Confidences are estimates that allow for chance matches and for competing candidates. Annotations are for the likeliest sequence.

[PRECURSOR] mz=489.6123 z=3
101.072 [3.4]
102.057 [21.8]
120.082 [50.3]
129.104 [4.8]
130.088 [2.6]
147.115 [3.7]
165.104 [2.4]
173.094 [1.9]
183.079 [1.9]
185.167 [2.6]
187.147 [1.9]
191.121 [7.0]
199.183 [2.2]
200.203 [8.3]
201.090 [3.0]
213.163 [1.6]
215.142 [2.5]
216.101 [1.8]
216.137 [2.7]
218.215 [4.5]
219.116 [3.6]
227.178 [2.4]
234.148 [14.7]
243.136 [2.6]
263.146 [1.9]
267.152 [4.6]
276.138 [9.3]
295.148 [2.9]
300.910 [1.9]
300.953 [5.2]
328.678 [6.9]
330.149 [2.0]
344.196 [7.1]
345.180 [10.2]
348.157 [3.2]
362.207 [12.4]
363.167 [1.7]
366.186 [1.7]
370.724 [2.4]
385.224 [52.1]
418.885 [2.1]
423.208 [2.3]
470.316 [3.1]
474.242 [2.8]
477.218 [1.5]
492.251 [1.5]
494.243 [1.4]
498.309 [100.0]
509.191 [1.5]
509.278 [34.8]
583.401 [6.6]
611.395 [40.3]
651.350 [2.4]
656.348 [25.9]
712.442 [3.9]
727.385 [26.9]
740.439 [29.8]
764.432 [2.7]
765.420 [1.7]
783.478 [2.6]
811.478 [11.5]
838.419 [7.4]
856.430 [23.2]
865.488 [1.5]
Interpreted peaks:
| m/z | ion |
|---|---|
| 147.115 | y1 |
| 234.148 | y2 |
| 362.207 | y3 |
| 509.278 | y4 |
| 656.348 | y5 |
| 328.678 | y5^2+ |
| 727.385 | y6 |
| 856.430 | y7 |
| 385.224 | b3 |
| 498.309 | b4 |
| 611.395 | b5 |
| 740.439 | b6 |
| 370.724 | b6^2+ |
| 811.478 | b7 |
| 129.104 | y1-H2O |
| 130.088 | y1-NH3 |
| 216.137 | y2-H2O |
| 344.196 | y3-H2O |
| 345.180 | y3-NH3 |
| 173.094 | y3-NH3^2+ |
| 492.251 | y4-NH3 |
| 838.419 | y7-H2O |
| 470.316 | a4 |
| 583.401 | a5 |
| 712.442 | a6 |
| 783.478 | a7 |
| 183.079 | int(EA-H2O) |
| 191.121 | int(AF-CO) |
| 199.183 | int(II-CO) |
| 201.090 | int(EA) |
| 215.142 | int(IE-CO) |
| 216.101 | int(QS) |
| 219.116 | int(AF) |
| 227.178 | int(II) |
| 243.136 | int(IE) |
| 267.152 | int(FF-CO) |
| 276.138 | int(FQ) |
| 295.148 | int(FF) |
| 366.186 | int(AFF) |
| 423.208 | int(FFQ) |
| 494.243 | int(AFFQ) |
| 101.072 | imm. Q |
| 102.057 | imm. E |
| 120.082 | imm. F |
Call: RLDIIEAFFQSK (prob. 99%)
Mods: none
Mass error: +15.1 ppm
From protein: DNA-directed RNA polymerase subunit beta' (rpoC, A0AB35G0Q7)
Protein positions: 210-221
Observed mass: 1465.815 Da

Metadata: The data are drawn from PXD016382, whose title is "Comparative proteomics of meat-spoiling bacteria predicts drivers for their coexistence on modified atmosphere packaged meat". Conditions of this sample: material: bacterial cells; medium: meat simulation medium; time: exponential growth phase. The protease here was trypsin. Fragmentation: HCD; instrument: Q Exactive HF-X.